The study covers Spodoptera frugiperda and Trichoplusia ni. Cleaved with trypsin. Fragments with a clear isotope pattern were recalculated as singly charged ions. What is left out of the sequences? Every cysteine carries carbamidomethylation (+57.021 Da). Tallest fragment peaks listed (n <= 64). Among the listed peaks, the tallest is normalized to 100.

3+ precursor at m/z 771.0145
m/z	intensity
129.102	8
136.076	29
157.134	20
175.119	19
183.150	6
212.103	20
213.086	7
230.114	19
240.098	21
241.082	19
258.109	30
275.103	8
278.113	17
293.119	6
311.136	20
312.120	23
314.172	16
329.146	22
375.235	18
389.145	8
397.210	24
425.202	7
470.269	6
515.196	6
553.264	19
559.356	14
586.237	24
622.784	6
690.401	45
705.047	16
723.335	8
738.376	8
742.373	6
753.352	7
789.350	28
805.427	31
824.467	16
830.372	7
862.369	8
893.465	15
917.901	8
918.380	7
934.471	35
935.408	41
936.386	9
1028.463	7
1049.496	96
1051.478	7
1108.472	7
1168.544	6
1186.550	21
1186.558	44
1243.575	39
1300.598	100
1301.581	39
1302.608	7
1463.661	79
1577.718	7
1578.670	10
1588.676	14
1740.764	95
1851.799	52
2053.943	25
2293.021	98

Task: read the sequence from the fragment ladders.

Neutral mass 2310.022 Da (precursor m/z 771.0145, 3+).

From the C-terminus, the y series, with water plus one proton (19.018) as its origin:
y1 175.119: +156.101 = R
y3 375.235: +200.116 = perhaps L/I + S, or T + V (order unknown)
y5 559.356: +184.121 = perhaps A + L/I (order unknown)
y6 690.401: +131.045 = M
y7 805.427: +115.026 = D
y8 934.471: +129.044 = E
y9 1049.496: +115.025 = D
y10 1186.550: +137.054 = H
y11 1243.575: +57.025 = G
y12 1300.598: +57.023 = G
y13 1463.661: +163.063 = Y
y14 1577.718: +114.057 = N
y15 1740.764: +163.046 = Y
y? 2053.943: +313.179 = an unread stretch
Whole peptide (MH+) minus the last y ion: 257.09 = perhaps C(+57.02) + P, or E + Q (order unknown)

b ions: N-terminus first, starting mass one proton (1.007):
b2 258.109: +257.102 = perhaps A + W, or C(+57.02) + P, or E + Q (order unknown)
b3 329.146: +71.037 = A

Between the cleavages of b 329.146 and y 1740.764, by the precursor mass: 242.13 = perhaps E + L/I, or K + N (order unknown)

Combined: (257.102 Da)A(242.13 Da)YNYGGHDEDM(184.121 Da)(200.116 Da)R. These steps give only the mass of each gap.

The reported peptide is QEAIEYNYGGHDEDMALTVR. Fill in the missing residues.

257.102 Da is QE, whose residues add up to 257.101.
242.13 Da is IE, whose residues add up to 242.127.
184.121 Da is AL, whose residues add up to 184.121.
200.116 Da is TV, whose residues add up to 200.116.
The whole peptide comes to 2310.022 Da, against 2310.022 measured.

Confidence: 99%
Marked peaks: 1300.598: y_12; 1049.496: y_9; 1740.764: y_15; 1463.661: y_13; 1851.799: y_16-18; 690.401: y_6; 935.408: y_16^2; 1243.575: y_11; 934.471: y_8; 805.427: y_7; 258.109: b_2; 136.076: imm. Y; 789.350: y_14^2; 2053.943: y_18; 312.120: b_3-17; 329.146: b_3; 240.098: b_2-18; 1186.550: y_10; 311.136: b_3-18; 175.119: y_1; 241.082: b_2-17; 553.264: b_5-18; 230.114: a_2; 375.235: y_3; 278.113: int. YN; 314.172: int. EAI; 559.356: y_5; 862.369: y_15-17^2; 723.335: y_13-18^2; 1108.472: b_10-17; 425.202: b_4-17; 830.372: b_7-18; 1577.718: y_14; 1168.544: y_10-18